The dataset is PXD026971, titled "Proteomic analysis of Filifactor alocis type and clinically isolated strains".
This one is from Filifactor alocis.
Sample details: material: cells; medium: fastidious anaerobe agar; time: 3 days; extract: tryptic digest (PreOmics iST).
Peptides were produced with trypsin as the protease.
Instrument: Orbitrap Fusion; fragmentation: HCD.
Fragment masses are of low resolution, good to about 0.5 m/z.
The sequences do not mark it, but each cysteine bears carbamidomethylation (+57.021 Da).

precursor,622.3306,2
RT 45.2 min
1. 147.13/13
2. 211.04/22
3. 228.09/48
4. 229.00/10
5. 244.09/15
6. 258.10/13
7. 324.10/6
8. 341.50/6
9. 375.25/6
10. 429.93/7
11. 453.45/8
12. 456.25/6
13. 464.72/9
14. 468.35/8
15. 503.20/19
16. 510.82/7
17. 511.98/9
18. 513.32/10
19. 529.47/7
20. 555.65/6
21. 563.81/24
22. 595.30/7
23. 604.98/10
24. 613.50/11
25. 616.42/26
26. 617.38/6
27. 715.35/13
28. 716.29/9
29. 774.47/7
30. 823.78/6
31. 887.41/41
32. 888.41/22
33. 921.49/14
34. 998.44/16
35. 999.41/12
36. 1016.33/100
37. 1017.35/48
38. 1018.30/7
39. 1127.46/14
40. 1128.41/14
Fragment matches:
y1: 147.13
y3: 375.25
y4: 503.20
y5: 616.42
y6: 715.35
y8: 887.41
y9: 1016.33
b2: 228.09
y2-H2O: 258.10
y9-H2O: 998.44
y10-NH3: 1127.46
y10-H2O²⁺: 563.81
b2-NH3: 211.04
prec-H2O²⁺: 613.50
y5+i: 617.38
y8+i: 888.41
y9+i: 1017.35
Ranked matches: {"VQEGDVIQVEK": "very high, 99%"}
PTMs: none | Elemental formula: C53H90N14O20 | Calculated mass: 1242.6456 Da | Precursor error: +0.9 ppm | Cleavages seen: 7 of 10 | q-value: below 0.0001 | Source protein: Large ribosomal subunit protein bL21 (rplU, D6GS76) | Location: 14-24 | Taxon: Filifactor alocis | Measured neutral mass: 1242.647 Da